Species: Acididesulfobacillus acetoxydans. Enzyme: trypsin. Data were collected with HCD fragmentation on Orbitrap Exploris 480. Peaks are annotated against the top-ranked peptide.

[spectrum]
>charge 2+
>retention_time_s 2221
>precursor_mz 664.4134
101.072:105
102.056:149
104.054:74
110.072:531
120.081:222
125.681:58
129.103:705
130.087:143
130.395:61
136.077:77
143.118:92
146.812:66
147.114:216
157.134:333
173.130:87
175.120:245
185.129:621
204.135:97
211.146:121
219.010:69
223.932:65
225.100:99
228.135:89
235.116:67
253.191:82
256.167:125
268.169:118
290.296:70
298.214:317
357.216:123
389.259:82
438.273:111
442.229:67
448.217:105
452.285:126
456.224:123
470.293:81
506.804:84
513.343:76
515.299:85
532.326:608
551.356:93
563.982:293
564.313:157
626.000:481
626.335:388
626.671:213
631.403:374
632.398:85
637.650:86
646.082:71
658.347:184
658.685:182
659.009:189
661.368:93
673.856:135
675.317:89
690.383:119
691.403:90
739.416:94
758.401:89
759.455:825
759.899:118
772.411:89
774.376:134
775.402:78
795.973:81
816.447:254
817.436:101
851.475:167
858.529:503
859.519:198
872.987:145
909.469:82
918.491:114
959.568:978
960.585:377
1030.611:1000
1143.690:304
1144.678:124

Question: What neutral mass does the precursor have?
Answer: Evaluating 2 × (m/z − 1.00728) gives 1326.812 Da.

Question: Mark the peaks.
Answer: 175.12 y1+ | 532.33 y4+ | 631.40 y5+ | 759.46 y6+ | 858.53 y7+ | 959.57 y8+ | 1030.61 y9+ | 1143.69 y10+ | 185.13 b2+ | 298.21 b3+ | 470.29 b5+ | 515.30 y4-NH3+ | 506.80 y9-H2O++ | 452.29 b5-H2O+ | 551.36 b6-H2O+ | 157.13 a2+ | 228.14 int(VQ) | 256.17 int(AIA) | 357.22 int(AIAT) | 101.07 Q immonium | 120.08 F immonium

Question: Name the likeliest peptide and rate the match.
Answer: IAIATVQVPFLR [confident]

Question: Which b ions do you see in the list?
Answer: b2, b3 and b5.

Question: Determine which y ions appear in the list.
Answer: y1, y4, y5, y6, y7, y8, y9 and y10.

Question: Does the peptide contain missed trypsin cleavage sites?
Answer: None present.

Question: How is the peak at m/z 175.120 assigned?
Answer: Ion: y1+. m/z: 175.120. Corresponds to the last residue (R), charge 1+.